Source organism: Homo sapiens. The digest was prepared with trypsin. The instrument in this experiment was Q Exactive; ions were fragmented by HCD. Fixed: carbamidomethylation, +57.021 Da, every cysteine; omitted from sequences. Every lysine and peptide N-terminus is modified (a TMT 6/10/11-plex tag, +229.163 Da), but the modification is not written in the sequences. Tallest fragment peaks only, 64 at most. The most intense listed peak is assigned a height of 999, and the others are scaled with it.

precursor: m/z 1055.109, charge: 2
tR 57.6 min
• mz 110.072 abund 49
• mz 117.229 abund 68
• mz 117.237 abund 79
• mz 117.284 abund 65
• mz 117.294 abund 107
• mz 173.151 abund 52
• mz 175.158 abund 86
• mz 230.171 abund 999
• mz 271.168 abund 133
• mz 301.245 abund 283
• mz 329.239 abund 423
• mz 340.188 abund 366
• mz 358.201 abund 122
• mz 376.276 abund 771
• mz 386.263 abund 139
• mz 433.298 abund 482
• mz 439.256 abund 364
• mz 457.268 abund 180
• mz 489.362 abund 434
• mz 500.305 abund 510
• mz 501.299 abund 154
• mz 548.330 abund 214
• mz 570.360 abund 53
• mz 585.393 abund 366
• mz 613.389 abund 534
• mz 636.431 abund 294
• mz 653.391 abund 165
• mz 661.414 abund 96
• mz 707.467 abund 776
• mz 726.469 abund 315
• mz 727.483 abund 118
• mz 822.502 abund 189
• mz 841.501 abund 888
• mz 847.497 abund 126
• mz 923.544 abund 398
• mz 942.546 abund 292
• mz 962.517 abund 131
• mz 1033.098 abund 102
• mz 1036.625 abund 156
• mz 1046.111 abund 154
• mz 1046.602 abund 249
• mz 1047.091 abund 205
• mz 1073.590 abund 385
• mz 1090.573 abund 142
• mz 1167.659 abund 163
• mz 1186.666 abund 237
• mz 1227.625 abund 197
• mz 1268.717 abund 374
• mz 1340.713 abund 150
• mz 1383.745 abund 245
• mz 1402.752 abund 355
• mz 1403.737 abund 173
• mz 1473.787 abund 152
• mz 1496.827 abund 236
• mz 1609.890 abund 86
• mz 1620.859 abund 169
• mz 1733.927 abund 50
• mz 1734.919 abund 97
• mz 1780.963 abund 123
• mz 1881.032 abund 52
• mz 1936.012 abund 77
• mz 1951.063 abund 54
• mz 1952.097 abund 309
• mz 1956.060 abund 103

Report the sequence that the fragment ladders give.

The precursor is at m/z 1055.109, its charge is 2+, and its neutral mass is 2108.203 Da.

Here is the y series, read from the C-terminus and starting from water plus a proton (19.018):
y1 376.276: +357.258 = K(+229.16)
y2 489.362: +113.086 = L/I
y3 636.431: +147.069 = F
y4 707.467: +71.036 = A
y5 822.502: +115.035 = D
y6 923.544: +101.042 = T
y7 1036.625: +113.081 = L/I
y8 1167.659: +131.034 = M
y9 1268.717: +101.058 = T
y10 1383.745: +115.028 = D
y11 1496.827: +113.082 = L/I
y? 1780.963: +284.136 = a gap, perhaps F + H
Gap from the last y ion to MH+: 328.25 = V with the terminal +229.16

The b-ion series, read from the N-terminus, with a start of 1.007 (one proton):
b1 329.239: +328.232 = V with the terminal +229.16
b2 386.263: +57.024 = G
b3 500.305: +114.042 = N
b4 613.389: +113.084 = L/I
b5 726.469: +113.080 = L/I
b6 841.501: +115.032 = D
b7 942.546: +101.045 = T
b8 1073.590: +131.044 = M
b9 1186.666: +113.076 = L/I
b11 1402.752: +216.086 = a gap, perhaps D + T, or E + S
b12 1473.787: +71.035 = A
b13 1620.859: +147.072 = F
b14 1733.927: +113.068 = L/I
The gap from the last b ion to the whole peptide (MH+, less water) is 357.27, which corresponds to K(+229.16)

The matched peptide is VGNIIDTMITDAFLK, calculated mass 2108.196 Da. The steps do not tell L from I, so the letters chosen there are not shown by the ladders.

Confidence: 99%
Fragment assignments: 376.276 y1 | 489.362 y2 | 636.431 y3 | 707.467 y4 | 822.502 y5 | 923.544 y6 | 1036.625 y7 | 1167.659 y8 | 1268.717 y9 | 1383.745 y10 | 1496.827 y11 | 1780.963 y14 | 329.239 b1 | 386.263 b2 | 500.305 b3 | 613.389 b4 | 726.469 b5 | 841.501 b6 | 942.546 b7 | 1073.590 b8 | 1186.666 b9 | 1402.752 b11 | 1473.787 b12 | 1620.859 b13 | 1733.927 b14 | 301.245 a1 | 585.393 a4 | 1046.111 parent-18^2 | 1046.602 parent-17^2 | 230.171 intact tag | 1734.919 b14+i